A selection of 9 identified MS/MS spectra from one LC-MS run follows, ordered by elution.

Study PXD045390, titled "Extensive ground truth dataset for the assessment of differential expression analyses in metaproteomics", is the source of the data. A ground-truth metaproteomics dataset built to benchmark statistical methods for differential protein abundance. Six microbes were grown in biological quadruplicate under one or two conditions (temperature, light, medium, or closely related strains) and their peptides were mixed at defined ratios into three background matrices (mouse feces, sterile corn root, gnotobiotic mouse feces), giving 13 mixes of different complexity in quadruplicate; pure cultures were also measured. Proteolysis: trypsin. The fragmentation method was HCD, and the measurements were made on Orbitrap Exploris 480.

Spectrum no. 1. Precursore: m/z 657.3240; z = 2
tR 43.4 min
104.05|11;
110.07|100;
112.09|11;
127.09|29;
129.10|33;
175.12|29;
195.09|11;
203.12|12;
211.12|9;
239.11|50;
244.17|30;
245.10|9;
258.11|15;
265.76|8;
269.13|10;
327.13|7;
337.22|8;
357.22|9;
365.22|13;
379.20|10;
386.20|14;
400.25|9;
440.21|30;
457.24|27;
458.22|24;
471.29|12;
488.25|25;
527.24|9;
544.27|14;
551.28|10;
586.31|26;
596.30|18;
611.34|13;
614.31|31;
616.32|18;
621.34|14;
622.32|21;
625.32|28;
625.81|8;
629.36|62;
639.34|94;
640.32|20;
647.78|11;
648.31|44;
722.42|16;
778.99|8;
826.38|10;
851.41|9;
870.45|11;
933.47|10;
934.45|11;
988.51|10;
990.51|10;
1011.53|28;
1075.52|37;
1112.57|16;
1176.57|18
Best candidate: HTSGIVC[Carbamidomethyl]APM[Oxidation]PK
Confidence in the match: 90%
Other candidates: nothing close
Modified residues: carbamidomethylation on C7 and oxidation on M10; Monoisotopic mass: 1312.6268 Da; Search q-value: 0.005; Observed mass: 1312.633 Da; Order not fixed by the main ion series: S3-A8, P9-M10, P11-K12
Peak annotations:
m/z 110.07: imm(H)
m/z 239.11: b2
m/z 648.31: prec-H2O^2
m/z 1075.52: y10
m/z 129.10: y1-H2O
m/z 244.17: y2
m/z 1011.53: y10-CH4SO
m/z 625.32: prec-CH4SO^2
m/z 488.25: y4
m/z 1176.57: y11
m/z 1112.57: y11-CH4SO
m/z 104.05: imm(M)
m/z 826.38: b8
m/z 211.12: a2

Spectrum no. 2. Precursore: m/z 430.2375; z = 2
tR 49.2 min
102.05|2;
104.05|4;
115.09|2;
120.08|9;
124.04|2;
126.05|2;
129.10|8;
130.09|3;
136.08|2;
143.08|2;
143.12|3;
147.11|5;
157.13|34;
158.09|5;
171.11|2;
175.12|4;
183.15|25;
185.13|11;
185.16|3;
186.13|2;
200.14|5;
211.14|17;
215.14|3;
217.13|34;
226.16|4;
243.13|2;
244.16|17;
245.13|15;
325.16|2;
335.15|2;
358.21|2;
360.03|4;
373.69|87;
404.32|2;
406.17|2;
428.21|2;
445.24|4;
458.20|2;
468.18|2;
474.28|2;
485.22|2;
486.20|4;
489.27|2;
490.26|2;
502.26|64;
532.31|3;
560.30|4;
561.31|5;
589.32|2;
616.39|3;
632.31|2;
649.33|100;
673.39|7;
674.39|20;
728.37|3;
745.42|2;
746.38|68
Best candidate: IPFGSNPK
Confidence in the match: 99%
Other candidates: nothing close
Modified residues: none; Monoisotopic mass: 858.4600 Da; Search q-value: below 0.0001; Observed mass: 858.460 Da; Order not fixed by the main ion series: none
Peak annotations:
m/z 649.33: y6
m/z 373.69: y7^2
m/z 746.38: y7
m/z 502.26: b5
m/z 217.13: internal-PF-CO
m/z 183.15: a2
m/z 244.16: y2
m/z 211.14: b2
m/z 245.13: internal-PF
m/z 120.08: imm(F)
m/z 129.10: y1-H2O
m/z 147.11: y1
m/z 226.16: y2-H2O
m/z 445.24: y4
m/z 130.09: y1-NH3
m/z 728.37: y7-H2O
m/z 358.21: b3
m/z 406.17: internal-FGSN
m/z 632.31: y6-NH3
m/z 428.21: y4-NH3

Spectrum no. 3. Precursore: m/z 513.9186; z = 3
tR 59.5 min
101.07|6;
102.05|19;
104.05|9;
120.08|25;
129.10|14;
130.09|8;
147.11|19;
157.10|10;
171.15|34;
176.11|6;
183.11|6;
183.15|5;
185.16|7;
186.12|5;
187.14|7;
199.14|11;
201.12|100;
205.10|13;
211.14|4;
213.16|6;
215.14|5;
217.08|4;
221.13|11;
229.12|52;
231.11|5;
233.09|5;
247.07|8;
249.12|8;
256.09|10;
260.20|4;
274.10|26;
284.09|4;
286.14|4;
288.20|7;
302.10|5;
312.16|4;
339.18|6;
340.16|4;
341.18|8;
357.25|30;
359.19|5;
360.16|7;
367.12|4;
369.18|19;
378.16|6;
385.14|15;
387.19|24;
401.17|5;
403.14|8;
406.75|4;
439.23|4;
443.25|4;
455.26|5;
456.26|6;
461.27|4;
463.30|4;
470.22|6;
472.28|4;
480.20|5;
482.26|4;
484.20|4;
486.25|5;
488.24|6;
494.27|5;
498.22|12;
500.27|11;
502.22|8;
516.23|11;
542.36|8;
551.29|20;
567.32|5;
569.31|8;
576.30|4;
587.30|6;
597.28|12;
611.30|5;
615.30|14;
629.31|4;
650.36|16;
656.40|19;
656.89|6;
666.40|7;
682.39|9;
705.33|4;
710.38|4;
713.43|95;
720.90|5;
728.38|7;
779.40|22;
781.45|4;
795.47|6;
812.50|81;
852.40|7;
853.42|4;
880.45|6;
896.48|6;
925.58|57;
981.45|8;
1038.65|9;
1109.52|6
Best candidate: VVTMQEFEDAKDK
Confidence in the match: 90%
Other candidates: nothing close
Modified residues: none; Monoisotopic mass: 1538.7287 Da; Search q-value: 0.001; Observed mass: 1538.734 Da; Order not fixed by the main ion series: T3-M4, A10-D12
Peak annotations:
m/z 171.15: a2
m/z 120.08: imm(F)
m/z 102.05: imm(E)
m/z 147.11: y1
m/z 129.10: y1-H2O
m/z 199.14: b2
m/z 104.05: imm(M)
m/z 130.09: y1-NH3
m/z 981.45: y8
m/z 852.40: y7
m/z 101.07: imm(Q)
m/z 1109.52: y9
m/z 705.33: y6
m/z 461.27: y4
m/z 576.30: y5
Further peaks fit a co-eluting peptide: VEGDTIIVGNGKPIK (3+, m/z 513.96): b2 229.12, y2 260.20, y3 357.25, b4 401.17, b5 502.22, y5 542.36, b6 615.30, y7 713.43, b7 728.38, y8 812.50, y9 925.58

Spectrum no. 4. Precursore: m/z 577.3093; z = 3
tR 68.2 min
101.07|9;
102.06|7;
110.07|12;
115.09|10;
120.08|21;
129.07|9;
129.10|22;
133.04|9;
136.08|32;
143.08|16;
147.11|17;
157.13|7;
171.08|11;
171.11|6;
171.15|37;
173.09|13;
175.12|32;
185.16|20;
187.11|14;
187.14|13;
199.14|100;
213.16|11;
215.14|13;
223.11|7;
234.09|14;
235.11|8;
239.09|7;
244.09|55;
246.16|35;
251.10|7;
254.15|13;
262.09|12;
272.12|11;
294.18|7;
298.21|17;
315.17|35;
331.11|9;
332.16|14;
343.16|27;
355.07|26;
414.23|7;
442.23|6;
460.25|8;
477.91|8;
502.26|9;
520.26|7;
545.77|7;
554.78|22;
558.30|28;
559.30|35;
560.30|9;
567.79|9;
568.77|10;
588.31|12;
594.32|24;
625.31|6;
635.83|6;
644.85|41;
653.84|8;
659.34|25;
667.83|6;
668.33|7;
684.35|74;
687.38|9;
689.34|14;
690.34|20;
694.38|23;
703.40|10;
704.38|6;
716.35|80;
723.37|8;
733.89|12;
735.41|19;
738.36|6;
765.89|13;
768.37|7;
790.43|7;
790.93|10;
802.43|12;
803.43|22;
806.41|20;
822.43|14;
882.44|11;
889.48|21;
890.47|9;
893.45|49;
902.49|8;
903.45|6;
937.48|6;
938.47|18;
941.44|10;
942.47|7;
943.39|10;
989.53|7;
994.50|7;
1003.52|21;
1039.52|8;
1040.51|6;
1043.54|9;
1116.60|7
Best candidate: AGDVVTALNGETIKDAR
Confidence in the match: 99%
Other candidates: nothing close
Modified residues: none; Monoisotopic mass: 1728.9006 Da; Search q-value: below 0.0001; Observed mass: 1728.906 Da; Order not fixed by the main ion series: A1-G2, G10-E11, T12-D15
Peak annotations:
m/z 244.09: b3
m/z 644.85: y12^2
m/z 246.16: y2
m/z 315.17: a4
m/z 175.12: y1
m/z 343.16: b4
m/z 594.32: y11^2
m/z 694.38: y13^2
m/z 1003.52: y9
m/z 889.48: y8
m/z 735.41: y14-NH3^2
m/z 733.89: b15-H2O^2
m/z 272.12: internal-GDV
m/z 703.40: y6
m/z 101.07: a2
m/z 129.07: b2
m/z 502.26: y9^2
m/z 1116.60: y10
m/z 414.23: a5
m/z 102.06: imm(E)
m/z 635.83: y12-H2O^2
m/z 442.23: b5

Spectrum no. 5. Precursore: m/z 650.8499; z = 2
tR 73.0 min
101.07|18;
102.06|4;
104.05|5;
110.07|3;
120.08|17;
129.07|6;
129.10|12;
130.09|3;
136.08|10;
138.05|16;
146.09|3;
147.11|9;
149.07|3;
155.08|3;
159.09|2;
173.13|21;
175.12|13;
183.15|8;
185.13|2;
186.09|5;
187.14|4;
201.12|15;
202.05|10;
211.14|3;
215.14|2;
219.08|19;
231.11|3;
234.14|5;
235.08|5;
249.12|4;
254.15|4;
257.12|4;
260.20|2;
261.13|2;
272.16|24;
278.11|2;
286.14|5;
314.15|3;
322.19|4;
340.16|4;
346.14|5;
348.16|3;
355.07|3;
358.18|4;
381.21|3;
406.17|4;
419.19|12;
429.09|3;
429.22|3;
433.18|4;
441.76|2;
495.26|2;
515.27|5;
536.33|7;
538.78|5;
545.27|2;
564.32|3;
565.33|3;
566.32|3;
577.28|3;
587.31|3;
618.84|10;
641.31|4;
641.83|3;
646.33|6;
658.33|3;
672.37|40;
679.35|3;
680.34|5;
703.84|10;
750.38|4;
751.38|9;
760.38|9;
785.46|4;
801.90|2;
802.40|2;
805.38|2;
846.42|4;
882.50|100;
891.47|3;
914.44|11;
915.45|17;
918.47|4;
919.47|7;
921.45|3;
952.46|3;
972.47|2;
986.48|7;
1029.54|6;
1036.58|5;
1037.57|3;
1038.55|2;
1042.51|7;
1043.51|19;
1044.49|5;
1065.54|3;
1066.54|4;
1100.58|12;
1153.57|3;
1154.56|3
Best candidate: TVAM[Oxidation]PIPALSER
Confidence in the match: 99%
Other candidates: nothing close
Modified residues: oxidation on M4; Monoisotopic mass: 1299.6857 Da; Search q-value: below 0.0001; Observed mass: 1299.685 Da; Order not fixed by the main ion series: T1-V2, P7-E11
Peak annotations:
m/z 882.50: y8
m/z 672.37: y6
m/z 272.16: b3
m/z 173.13: a2
m/z 201.12: b2
m/z 175.12: y1
m/z 1100.58: y10
m/z 419.19: b4
m/z 1029.54: y9
m/z 1036.58: y10-CH4SO
m/z 515.27: y9^2
m/z 104.05: imm(M)
m/z 254.15: b3-H2O
m/z 358.18: internal-M[Oxidation]PI
m/z 102.06: imm(E)
m/z 785.46: y7
m/z 429.22: internal-AM[Oxidation]PI
m/z 441.76: y8^2

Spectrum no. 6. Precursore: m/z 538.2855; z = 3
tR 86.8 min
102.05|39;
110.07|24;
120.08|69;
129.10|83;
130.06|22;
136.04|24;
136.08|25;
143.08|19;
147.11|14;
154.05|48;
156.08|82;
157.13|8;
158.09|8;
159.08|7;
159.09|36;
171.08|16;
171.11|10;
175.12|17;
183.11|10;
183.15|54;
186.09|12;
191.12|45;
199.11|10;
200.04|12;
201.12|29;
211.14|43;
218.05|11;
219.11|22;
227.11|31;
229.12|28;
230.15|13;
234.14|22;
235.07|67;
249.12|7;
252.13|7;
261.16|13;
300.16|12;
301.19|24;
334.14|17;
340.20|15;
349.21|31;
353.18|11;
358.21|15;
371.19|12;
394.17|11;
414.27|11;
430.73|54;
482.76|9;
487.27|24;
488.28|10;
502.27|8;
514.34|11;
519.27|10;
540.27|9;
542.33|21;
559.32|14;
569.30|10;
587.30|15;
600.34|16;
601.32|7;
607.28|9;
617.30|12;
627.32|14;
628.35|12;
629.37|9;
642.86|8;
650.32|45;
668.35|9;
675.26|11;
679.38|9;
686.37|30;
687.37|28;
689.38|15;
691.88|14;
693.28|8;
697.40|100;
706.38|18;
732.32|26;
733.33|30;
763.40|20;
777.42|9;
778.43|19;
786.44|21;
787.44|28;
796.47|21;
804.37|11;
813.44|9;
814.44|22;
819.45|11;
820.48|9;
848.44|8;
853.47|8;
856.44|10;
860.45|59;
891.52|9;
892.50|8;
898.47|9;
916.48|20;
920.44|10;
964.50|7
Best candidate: IDPTATVEGTDVIGPK
Confidence in the match: 90%
Other candidates: nothing close
Modified residues: none; Monoisotopic mass: 1611.8356 Da; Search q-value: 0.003; Observed mass: 1611.835 Da; Order not fixed by the main ion series: I1-D2, P3-E8, G9-T10, D11-V12, G14-P15
Peak annotations:
m/z 129.10: y1-H2O
m/z 102.05: imm(E)
m/z 201.12: a2
m/z 229.12: b2
m/z 301.19: y3
m/z 786.44: y8
m/z 147.11: y1
m/z 628.35: y6
m/z 414.27: y4
Further peaks fit a co-eluting peptide: ADLAFAIAER (2+, m/z 538.79): y1 175.12, b3 300.16, b4 371.19, y5 559.32, y6 706.38

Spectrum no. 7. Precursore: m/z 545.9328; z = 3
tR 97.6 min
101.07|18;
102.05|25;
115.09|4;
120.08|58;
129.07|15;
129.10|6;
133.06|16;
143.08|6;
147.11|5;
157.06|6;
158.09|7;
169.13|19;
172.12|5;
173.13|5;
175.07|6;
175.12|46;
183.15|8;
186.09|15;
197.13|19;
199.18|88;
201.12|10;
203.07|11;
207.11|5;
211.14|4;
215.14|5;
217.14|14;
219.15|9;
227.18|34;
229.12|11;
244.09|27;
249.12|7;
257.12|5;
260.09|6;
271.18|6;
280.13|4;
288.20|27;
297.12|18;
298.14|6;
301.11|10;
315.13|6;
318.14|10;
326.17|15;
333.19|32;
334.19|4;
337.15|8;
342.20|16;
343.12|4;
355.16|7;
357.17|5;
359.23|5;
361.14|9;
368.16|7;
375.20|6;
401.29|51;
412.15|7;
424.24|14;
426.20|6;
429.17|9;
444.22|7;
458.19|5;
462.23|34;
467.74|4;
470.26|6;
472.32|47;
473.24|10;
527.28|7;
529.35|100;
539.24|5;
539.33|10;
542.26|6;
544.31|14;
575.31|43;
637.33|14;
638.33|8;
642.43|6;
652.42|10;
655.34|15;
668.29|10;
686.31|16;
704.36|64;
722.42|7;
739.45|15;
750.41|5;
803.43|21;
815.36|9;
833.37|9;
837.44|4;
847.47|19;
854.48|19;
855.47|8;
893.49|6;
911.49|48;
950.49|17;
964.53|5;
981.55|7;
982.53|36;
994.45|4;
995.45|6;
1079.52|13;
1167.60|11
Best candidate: SDGTPVEFVELEGTR
Confidence in the match: 99%
Other candidates: nothing close
Modified residues: none; Monoisotopic mass: 1634.7788 Da; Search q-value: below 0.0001; Observed mass: 1634.777 Da; Order not fixed by the main ion series: S1-D2, G13-T14
Peak annotations:
m/z 704.36: y6
m/z 120.08: imm(F)
m/z 175.12: y1
m/z 575.31: y5
m/z 462.23: y4
m/z 333.19: y3
m/z 102.05: imm(E)
m/z 803.43: y7
m/z 950.49: y8
m/z 342.20: internal-VEL
m/z 686.31: b7
m/z 326.17: internal-PVE
m/z 1079.52: y9
m/z 203.07: b2
m/z 473.24: internal-PVEF
m/z 668.29: b7-H2O
m/z 833.37: b8
m/z 815.36: b8-H2O
m/z 361.14: b4
m/z 638.33: y11^2
m/z 158.09: y1-NH3
m/z 444.22: y4-H2O
m/z 260.09: b3
m/z 175.07: a2
m/z 458.19: b5
m/z 539.24: b6-H2O
m/z 343.12: b4-H2O

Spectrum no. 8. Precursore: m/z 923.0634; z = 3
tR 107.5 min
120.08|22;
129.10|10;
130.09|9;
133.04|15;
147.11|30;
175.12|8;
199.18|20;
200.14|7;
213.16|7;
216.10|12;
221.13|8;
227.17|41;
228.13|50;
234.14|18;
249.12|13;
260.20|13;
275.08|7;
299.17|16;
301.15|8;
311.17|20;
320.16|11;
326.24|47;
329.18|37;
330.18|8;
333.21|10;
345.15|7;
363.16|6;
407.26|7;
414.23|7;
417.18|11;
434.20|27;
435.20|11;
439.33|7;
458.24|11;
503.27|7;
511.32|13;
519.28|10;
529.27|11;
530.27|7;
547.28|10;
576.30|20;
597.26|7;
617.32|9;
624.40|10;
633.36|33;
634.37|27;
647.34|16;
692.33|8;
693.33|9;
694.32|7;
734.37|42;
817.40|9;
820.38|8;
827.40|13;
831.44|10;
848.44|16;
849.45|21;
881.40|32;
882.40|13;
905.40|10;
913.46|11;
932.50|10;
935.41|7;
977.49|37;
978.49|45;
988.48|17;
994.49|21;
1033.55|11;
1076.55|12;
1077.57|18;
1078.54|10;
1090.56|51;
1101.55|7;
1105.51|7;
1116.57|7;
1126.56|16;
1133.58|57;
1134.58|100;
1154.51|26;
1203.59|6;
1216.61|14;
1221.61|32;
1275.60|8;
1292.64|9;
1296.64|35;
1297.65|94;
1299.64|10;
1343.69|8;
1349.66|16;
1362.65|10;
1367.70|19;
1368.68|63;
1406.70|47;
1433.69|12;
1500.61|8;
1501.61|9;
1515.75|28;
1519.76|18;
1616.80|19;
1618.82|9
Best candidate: VSNLENYDFSDTDIC[Carbamidomethyl]LM[Oxidation]SAGGEVSK
Confidence in the match: 90%
Other candidates: nothing close
Modified residues: carbamidomethylation on C15 and oxidation on M17; Monoisotopic mass: 2766.2000 Da; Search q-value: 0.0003; Observed mass: 2766.168 Da; Order not fixed by the main ion series: V1-N3, E5-Y7, F9-D13, G21-E22
Peak annotations:
m/z 734.37: y8
m/z 881.40: y9
m/z 147.11: y1
m/z 1154.51: y11
m/z 120.08: imm(F)
m/z 994.49: y10
m/z 576.30: y6
m/z 234.14: y2
m/z 647.34: y7
m/z 133.04: imm(C(cam))
m/z 129.10: y1-H2O
m/z 333.21: y3
m/z 519.28: y5
m/z 817.40: y9-CH4SO
m/z 1501.61: b13 isotope
m/z 130.09: y1-NH3
m/z 1500.61: b13
m/z 820.38: b7
m/z 301.15: b3
m/z 414.23: b4
m/z 935.41: b8
Further peaks fit a co-eluting peptide: INTFAYGVENTPEFLK (2+, m/z 921.97): b2 228.13, y2 260.20, b3 329.18, y3 407.26, b5 547.28, y5 633.36, y7 848.44, y8 977.49, y10 1133.58, y11 1296.64

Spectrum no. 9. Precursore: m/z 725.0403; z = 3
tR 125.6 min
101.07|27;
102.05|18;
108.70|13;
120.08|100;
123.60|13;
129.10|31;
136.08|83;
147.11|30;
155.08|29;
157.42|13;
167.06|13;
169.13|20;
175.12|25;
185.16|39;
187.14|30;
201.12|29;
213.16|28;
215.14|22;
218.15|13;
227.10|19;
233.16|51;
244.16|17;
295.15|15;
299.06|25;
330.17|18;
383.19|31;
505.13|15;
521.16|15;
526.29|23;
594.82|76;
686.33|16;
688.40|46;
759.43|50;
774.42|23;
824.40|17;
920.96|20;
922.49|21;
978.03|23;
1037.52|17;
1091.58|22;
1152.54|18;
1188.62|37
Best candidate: TLDPVPGIDLDDYASELIAR
Confidence in the match: 90%
Other candidates: nothing close
Modified residues: none; Monoisotopic mass: 2172.0950 Da; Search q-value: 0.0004; Observed mass: 2172.099 Da; Order not fixed by the main ion series: T1-L2, P4-V5, P6-L10, S15-A19
Peak annotations:
m/z 136.08: imm(Y)
m/z 759.43: y7
m/z 688.40: y6
m/z 383.19: internal-PGID
m/z 187.14: a2
m/z 175.12: y1
m/z 526.29: b5
m/z 215.14: b2
m/z 922.49: y8
m/z 102.05: imm(E)
m/z 330.17: b3
m/z 1152.54: y10
m/z 1037.52: y9
m/z 824.40: y15^2